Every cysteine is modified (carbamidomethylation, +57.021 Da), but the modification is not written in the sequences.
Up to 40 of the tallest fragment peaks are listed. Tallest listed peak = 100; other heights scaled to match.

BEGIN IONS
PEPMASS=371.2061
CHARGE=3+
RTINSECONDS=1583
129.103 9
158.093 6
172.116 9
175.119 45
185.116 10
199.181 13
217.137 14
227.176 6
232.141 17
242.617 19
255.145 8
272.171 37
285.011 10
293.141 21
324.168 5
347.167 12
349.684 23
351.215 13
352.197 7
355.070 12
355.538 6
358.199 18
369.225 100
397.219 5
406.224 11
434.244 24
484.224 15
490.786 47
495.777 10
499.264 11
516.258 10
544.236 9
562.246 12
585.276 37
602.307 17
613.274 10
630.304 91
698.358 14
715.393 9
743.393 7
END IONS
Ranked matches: {"MIRDNLPPR": 0.99}
Calculated mass: 1110.5968 Da; Matched intensity: 61%; Protein: Serine/threonine-protein kinase PAK 4 (PAK4, O96013); Organism: Homo sapiens; Precursor neutral mass: 1110.596 Da; Order not shown by the fragments: R3-D4
Peak labels: 175.119 (y1) | 272.171 (y2) | 369.225 (y3) | 185.116 (y3²⁺) | 434.244 (y7²⁺) | 490.786 (y8²⁺) | 516.258 (b4) | 630.304 (b5) | 743.393 (b6) | 158.093 (y1-NH3) | 255.145 (y2-NH3) | 351.215 (y3-H2O) | 352.197 (y3-NH3) | 613.274 (b5-NH3) | 217.137 (a2) | 602.307 (a5) | 715.393 (a6) | 499.264 (internal IRDN)

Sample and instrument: Sampled organism(s): Homo sapiens. The sample was digested using trypsin. Fragmented by HCD.